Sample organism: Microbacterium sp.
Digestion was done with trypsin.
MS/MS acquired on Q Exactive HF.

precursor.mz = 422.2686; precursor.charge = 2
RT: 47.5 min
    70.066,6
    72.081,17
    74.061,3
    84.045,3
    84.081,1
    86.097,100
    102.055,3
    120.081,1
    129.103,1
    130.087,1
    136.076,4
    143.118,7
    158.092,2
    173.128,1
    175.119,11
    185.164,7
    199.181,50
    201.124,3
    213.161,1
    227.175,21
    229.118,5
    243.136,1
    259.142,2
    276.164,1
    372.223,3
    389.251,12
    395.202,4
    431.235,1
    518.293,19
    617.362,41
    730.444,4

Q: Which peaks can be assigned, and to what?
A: {"86.10": "imm L/I", "199.18": "a2", "617.36": "y5", "227.18": "b2", "518.29": "y4", "72.08": "imm V", "389.25": "y3", "175.12": "y1", "185.16": "LV-CO internal", "229.12": "VE internal", "730.44": "y6", "201.12": "VE-CO internal", "372.22": "y3-NH3", "74.06": "imm T", "84.05": "imm E-H2O", "102.06": "imm E", "259.14": "y2-NH3", "158.09": "y1-NH3", "276.16": "y2", "243.14": "EL internal", "213.16": "LV internal"}

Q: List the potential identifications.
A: LLVELTR 99%

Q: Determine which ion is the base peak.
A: The peak at m/z 86.097 is imm L/I: the immonium ion of leucine or isoleucine.

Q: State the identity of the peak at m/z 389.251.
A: The m/z 389.251 peak is y3, meaning the last 3 residues (LTR), charge 1+.

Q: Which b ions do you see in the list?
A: b2.

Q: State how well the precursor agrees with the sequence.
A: Computed m/z 422.2686, giving +0.1 ppm error.